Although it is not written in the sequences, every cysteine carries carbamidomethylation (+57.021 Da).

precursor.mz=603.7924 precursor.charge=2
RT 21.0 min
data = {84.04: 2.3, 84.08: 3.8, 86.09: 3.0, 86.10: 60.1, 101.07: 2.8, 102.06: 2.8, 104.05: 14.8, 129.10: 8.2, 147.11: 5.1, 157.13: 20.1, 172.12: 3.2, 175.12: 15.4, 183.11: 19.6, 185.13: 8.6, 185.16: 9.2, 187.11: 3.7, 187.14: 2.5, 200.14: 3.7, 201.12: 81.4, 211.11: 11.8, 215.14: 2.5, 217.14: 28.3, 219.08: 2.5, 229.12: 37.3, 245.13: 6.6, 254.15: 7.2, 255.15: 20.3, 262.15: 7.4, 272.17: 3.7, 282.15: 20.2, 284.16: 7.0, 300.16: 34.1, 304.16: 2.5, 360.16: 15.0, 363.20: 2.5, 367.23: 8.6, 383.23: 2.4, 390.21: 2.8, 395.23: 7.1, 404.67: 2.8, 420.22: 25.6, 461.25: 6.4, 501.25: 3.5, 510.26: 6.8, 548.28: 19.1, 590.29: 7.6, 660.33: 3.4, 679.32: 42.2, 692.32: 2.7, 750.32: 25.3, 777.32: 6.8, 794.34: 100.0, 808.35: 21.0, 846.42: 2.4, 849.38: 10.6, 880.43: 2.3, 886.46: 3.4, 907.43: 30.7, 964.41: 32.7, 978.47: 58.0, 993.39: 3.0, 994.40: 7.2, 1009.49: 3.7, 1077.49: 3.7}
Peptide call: EVAIDMQGTSR
Confidence: almost certain
PTMs: none
Chemical formula: C48H83N15O19S
Intensity explained: 68%
Cleavages seen: 9 of 10
Species: Nezara viridula
Order not fixed by the main ion series: E1-V2
Explained peaks: 84.04 Imm-E-H2O; 86.10 Imm-L/I; 101.07 Imm-Q; 102.06 a1; 104.05 Imm-M; 157.13 int. AI-CO; 175.12 y1; 185.13 int. AI; 201.12 a2; 211.11 b2-H2O; 229.12 b2; 262.15 y2; 282.15 b3-H2O; 300.16 b3; 360.16 int. IDM; 363.20 y3; 395.23 b4-H2O; 420.22 y4; 510.26 b5-H2O; 548.28 y5; 679.32 y6; 777.32 y7-NH3; 794.34 y7; 907.43 y8; 978.47 y9

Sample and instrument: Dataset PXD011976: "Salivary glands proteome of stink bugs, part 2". Origin (species): Nezara viridula. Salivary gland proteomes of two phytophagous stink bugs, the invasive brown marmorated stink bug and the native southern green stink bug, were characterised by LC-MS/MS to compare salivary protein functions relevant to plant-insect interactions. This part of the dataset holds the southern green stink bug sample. Sample details: material: salivary glands; sex and stage: mature female; extract: soluble protein extract, trypsin digest. The peptides come from proteins digested with trypsin. Acquired on Q Exactive Plus.